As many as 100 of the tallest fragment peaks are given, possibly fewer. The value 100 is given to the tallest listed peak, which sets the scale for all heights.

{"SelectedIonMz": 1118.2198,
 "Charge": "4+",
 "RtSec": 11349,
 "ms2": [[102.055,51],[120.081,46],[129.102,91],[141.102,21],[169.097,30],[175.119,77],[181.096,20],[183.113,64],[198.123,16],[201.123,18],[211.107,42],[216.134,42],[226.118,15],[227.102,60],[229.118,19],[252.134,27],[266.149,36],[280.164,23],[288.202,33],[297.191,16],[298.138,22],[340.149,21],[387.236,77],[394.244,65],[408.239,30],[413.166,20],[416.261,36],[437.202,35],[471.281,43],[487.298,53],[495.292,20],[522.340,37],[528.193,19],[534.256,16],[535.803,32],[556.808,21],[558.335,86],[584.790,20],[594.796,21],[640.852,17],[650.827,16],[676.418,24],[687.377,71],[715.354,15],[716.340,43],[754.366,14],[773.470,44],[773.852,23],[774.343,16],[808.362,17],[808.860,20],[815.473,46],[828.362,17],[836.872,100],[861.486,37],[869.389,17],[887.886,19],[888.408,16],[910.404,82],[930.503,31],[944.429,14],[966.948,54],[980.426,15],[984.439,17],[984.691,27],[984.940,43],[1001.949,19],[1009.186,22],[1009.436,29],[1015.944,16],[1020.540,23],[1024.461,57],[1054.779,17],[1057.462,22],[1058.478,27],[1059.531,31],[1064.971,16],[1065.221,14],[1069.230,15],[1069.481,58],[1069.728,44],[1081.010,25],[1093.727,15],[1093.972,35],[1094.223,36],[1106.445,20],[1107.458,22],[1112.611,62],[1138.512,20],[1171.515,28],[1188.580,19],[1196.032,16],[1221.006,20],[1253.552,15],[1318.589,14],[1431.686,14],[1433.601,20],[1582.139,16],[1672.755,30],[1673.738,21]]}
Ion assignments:
| m/z | ion |
|---|---|
| 175.119 | y1 +R |
| 288.202 | y2 +L |
| 416.261 | y3 +Q |
| 487.298 | y4 +A |
| 558.335 | y5 +A |
| 687.377 | y6 +E |
| 815.473 | y7 +K |
| 408.239 | y7++ |
| 930.503 | y8 +D |
| 1059.531 | y9 +E |
| 1188.580 | y10 +E |
| 594.796 | y10++ |
| 716.340 | y12++ +NE |
| 773.852 | y13++ +D |
| 1015.944 | y17++ |
| 211.107 | b2 +(pyro)-QV |
| 340.149 | b3 +E |
| 437.202 | b4 +P |
| 534.256 | b5 +P |
| 861.486 | b8 +AKK |
| 754.366 | b14++ |
| 869.389 | b16++ +DD |
| 1106.445 | b20++ |
| 808.362 | y14-H3PO4++ |
| 1672.755 | y15-H3PO4 |
| 836.872 | y15-H3PO4++ |
| 910.404 | y16-H3PO4++ |
| 966.948 | y17-H3PO4++ |
| 1024.461 | y18-H3PO4++ |
| 1081.010 | y19-H3PO4++ |
| 1138.512 | y20-H3PO4++ |
| 1196.032 | y21-H3PO4++ |
| 1253.552 | y22-H3PO4++ |
| 1112.611 | b11-H3PO4 |
| 556.808 | b11-H3PO4++ |
| 640.852 | b13-H3PO4++ |
| 1057.462 | b20-H3PO4++ |
| 1171.515 | b22-H3PO4++ |
| 183.113 | a2 |
| 1093.727 | p-H3PO4++++ |
| 141.102 | int PA-CO |
| 169.097 | int PA |
| 201.123 | int VE-CO |
| 227.102 | int EP |
| 229.118 | int VE |
| 266.149 | int PPA |
| 297.191 | int PAK |
| 298.138 | int PAE |
| 394.244 | int PPAK |
| 413.166 | int PAED |
| 522.340 | int PPAKK |
| 528.193 | int PAEDD |
| 102.055 | E immonium |
| 120.081 | F immonium |
| 808.860 | y14-H3PO4++ M+1 |
| 1093.972 | p-H3PO4++++ M+1 |
| 1094.223 | p-H3PO4++++ M+2 |
Best hit: (pyro)-QVEPPAKKPAT(ph)PAEDDEDDDIDLFGS(ph)DNEEEDKEAAQLR
Confidence in the match: almost certain
Other possibilities: n/a
Theoretical neutral mass: 4468.8633 Da; Error: -2.9 ppm; Intensity explained: 64%; Bonds covered: 21 of 38; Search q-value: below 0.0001; Protein: Elongation factor 1-delta (EEF1D, P29692); Protein positions: 137-175; Protein's organism: Homo sapiens

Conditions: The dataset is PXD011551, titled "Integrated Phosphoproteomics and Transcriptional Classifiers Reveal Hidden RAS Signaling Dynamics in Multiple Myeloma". Species: Homo sapiens. The protease here was trypsin. Spectra were acquired by HCD fragmentation; the instrument was Q Exactive Plus.